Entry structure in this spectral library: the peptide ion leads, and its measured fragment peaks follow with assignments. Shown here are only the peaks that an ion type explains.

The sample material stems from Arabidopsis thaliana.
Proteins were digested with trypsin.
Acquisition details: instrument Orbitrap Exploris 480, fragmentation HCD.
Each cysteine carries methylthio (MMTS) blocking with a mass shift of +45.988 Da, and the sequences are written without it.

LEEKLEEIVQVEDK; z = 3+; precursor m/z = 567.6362
129.103 100 y1-H2O
147.114 36 y1
200.141 15 VQ-CO internal
215.140 48 a2
228.135 32 VQ internal
240.136 21 EK-H2O internal
243.135 29 b2
258.145 22 EK internal
262.140 26 y2
373.172 26 y3-H2O
391.184 30 y3
490.252 50 y4
500.270 18 b4
596.327 15 b5-NH3
600.300 27 y5-H2O
601.287 39 y5-NH3
613.356 16 b5
618.313 36 y5
717.378 81 y6
742.404 33 b6
830.461 14 y7
871.447 64 b7
956.532 14 a8
959.522 16 y8
984.531 25 b8
1088.550 14 y9
1201.633 17 y10
Assignment confidence: 0.99

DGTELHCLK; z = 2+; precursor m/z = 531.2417
129.103 68 y1-H2O
130.087 62 y1-NH3
131.082 13 GT-CO internal
141.066 10 GT-H2O internal
145.061 45 a2
147.113 100 y1
159.077 12 GT internal
173.056 44 b2
203.103 14 TE-CO internal
213.088 13 TE-H2O internal
231.098 17 TE internal
246.109 16 a3
251.151 18 LH internal
256.094 46 b3-H2O
260.198 27 y2
274.104 33 b3
287.064 35 HC internal
380.194 22 ELH internal
385.137 34 b4-H2O
385.689 20 y6-H2O^2
394.696 10 y6^2
400.148 44 LHC internal
403.147 13 b4
409.195 77 y3
436.213 24 y7-H2O^2
445.219 34 y7^2
464.724 27 y8-H2O^2
473.729 35 y8^2
481.242 6 TELH internal
498.219 8 b5-H2O
513.232 23 LHCL internal
522.237 26 precursor-H2O^2
528.245 8 y4-H2O
529.191 15 ELHC internal
546.254 92 y4
625.298 9 a6
635.280 12 b6-H2O
653.291 24 b6
659.339 94 y5
770.372 22 y6-H2O
774.291 7 a7
784.277 15 b7-H2O
788.382 95 y6
802.288 24 b7
889.430 33 y7
915.372 10 b8
946.455 10 y8
Assignment confidence: 0.99

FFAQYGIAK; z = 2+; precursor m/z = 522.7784
120.081 100 immonium F
129.103 10 y1-H2O
130.087 7 y1-NH3
136.076 7 immonium Y
147.113 10 y1
191.119 2 FA-CO internal
200.103 5 AQ internal
200.140 2 y2-H2O
201.124 6 y2-NH3
218.151 8 y2
219.113 1 FA internal
267.150 35 a2
292.130 2 QY internal
295.145 8 b2
331.235 3 y3
334.176 3 YGI internal
347.172 1 FAQ internal
363.167 1 AQY internal
388.257 7 y4
405.215 2 YGIA internal
420.189 5 AQYG internal
514.273 1 precursor-NH3^2
551.320 10 y5
662.353 6 y6-NH3
679.378 5 y6
750.416 30 y7
897.485 8 y8
Assignment confidence: 0.99

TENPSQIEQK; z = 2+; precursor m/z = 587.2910
129.103 22 y1-H2O
130.087 5 y1-NH3
147.113 13 y1
184.109 4 NP-CO internal
185.093 10 PS internal
203.103 87 a2
212.103 6 NP internal
213.088 7 b2-H2O
216.099 5 SQ internal
226.083 8 EN-H2O internal
231.098 86 b2
242.150 3 QI internal
244.094 7 EN internal
257.162 8 y2-H2O
258.109 4 EQ internal
258.146 7 y2-NH3
275.173 13 y2
295.142 4 PSQ-H2O internal
313.152 12 PSQ internal
327.131 3 b3-H2O
345.142 12 b3
371.194 4 QIE internal
386.205 17 y3-H2O
404.214 15 y3
406.712 4 y7-NH3^2
415.226 26 y7^2
426.237 8 PSQI internal
427.195 5 NPSQ internal
463.241 4 y8-H2O^2
472.248 4 y8^2
517.300 21 y4
555.280 10 PSQIE internal
628.334 7 y5-NH3
645.357 13 y5
732.390 28 y6
811.438 7 y7-H2O
829.444 100 y7
926.468 6 y8-NH3
943.488 44 y8
Assignment confidence: 0.99

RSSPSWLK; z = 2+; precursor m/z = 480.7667
129.103 43 y1-H2O
130.087 45 y1-NH3
147.113 70 y1
159.092 58 immonium W
185.092 1 SP internal
242.187 5 y2-H2O
260.198 28 y2
331.174 6 b3
342.167 7 b6-H2O^2
351.173 5 b6^2
446.277 3 y3
471.764 5 precursor-H2O^2
472.257 5 precursor-NH3^2
487.263 6 a5
497.248 12 b5-H2O
498.236 2 b5-NH3
515.258 64 b5
630.363 3 y5
673.343 55 a6
683.327 3 b6-H2O
684.313 5 b6-NH3
701.338 100 b6
717.393 2 y6
786.427 57 a7
797.399 2 b7-NH3
804.428 2 y7
814.422 40 b7
Assignment confidence: 0.99

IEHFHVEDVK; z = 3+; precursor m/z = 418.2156
120.081 13 immonium F
129.103 90 y1-H2O
130.087 54 y1-NH3
147.113 100 y1
201.124 12 VE-CO internal
215.140 42 a2
228.171 6 y2-H2O
229.118 7 VE internal
237.135 9 HV internal
243.135 7 b2
245.077 5 ED internal
246.182 94 y2
249.099 23 EH-H2O internal
257.141 15 HF-CO internal
267.109 28 EH internal
285.135 27 HF internal
332.665 6 b5^2
344.146 12 VED internal
361.208 8 y3
380.195 9 b3
384.204 7 FHV internal
414.178 16 EHF internal
422.196 6 HFH internal
437.228 6 y7^2
472.240 6 y4-H2O
481.206 24 HVED internal
490.253 15 y4
504.233 20 b8^2
505.757 21 y8^2
513.246 5 FHVE internal
521.265 6 HFHV internal
551.239 10 EHFH internal
561.275 13 y9-H2O^2
570.280 6 y9^2
589.322 17 y5
636.328 6 a5
664.321 13 b5
726.379 25 y6
873.449 25 y7
Assignment confidence: 0.99